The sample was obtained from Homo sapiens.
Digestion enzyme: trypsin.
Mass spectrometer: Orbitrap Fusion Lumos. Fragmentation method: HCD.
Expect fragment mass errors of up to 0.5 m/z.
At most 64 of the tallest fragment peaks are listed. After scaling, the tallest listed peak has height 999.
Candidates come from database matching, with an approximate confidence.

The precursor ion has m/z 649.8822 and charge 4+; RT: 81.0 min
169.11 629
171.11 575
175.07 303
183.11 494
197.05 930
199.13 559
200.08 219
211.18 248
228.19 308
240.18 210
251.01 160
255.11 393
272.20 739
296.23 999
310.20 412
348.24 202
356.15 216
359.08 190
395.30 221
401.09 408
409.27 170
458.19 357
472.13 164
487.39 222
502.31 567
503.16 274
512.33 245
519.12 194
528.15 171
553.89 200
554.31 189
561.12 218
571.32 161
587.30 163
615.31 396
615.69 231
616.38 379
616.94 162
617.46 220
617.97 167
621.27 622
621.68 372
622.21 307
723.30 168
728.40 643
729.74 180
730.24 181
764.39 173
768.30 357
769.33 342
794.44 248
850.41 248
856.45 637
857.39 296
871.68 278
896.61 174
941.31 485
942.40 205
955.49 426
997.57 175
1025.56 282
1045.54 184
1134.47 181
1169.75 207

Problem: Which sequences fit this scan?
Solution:
#1 LPVVVPLHSLDEKTLVQILTEPR | 99%

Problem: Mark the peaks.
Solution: 175.07 [y1]; 183.11 [a2]; 211.18 [b2]; 272.20 [y2]; 310.20 [b3]; 401.09 [y3]; 409.27 [b4]; 502.31 [y4]; 587.30 [b6-H2O]; 615.31 [y5]; 728.40 [y6]; 730.24 [y19^3]; 856.45 [y7]; 857.39 [y7 isotope]; 871.68 [y15^2]; 955.49 [y8]; 1045.54 [y18^2]; 1169.75 [y10]